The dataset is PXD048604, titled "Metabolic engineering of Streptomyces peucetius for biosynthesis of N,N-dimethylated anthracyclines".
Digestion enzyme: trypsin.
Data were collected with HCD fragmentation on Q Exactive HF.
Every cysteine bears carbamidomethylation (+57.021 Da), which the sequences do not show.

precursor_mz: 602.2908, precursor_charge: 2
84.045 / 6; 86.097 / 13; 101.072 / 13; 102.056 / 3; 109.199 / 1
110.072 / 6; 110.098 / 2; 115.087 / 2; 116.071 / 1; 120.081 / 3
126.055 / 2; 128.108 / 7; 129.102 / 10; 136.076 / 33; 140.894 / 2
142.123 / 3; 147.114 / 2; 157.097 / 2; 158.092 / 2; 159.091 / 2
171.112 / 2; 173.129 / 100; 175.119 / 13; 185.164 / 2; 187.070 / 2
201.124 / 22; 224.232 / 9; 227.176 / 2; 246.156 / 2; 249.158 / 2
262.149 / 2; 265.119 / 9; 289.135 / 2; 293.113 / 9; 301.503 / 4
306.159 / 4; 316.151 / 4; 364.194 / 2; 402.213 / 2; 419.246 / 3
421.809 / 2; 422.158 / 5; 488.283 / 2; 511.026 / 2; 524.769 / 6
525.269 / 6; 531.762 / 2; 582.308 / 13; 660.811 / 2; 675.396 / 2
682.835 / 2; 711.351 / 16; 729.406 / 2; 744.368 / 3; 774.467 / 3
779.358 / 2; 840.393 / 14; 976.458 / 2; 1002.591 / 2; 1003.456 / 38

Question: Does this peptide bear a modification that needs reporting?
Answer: No.

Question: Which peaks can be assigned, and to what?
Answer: 173.129 a2; 1003.456 y7; 136.076 Imm-Y; 201.124 b2; 711.351 y5; 840.393 y6; 175.119 y1; 86.097 Imm-L/I; 582.308 y4; 293.113 internal-YE; 265.119 internal-YE-CO; 84.045 Imm-E-H2O; 422.158 internal-YEE; 306.159 y2; 102.056 Imm-E; 419.246 y3; 402.213 y3-NH3; 158.092 y1-NH3; 289.135 y2-NH3

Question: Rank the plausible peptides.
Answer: TVYEEYLMR (confidence 0.99)

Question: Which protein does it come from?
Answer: Demethylmenaquinone methyltransferase (menG, A0ABY6I9N3), residues 160 to 168.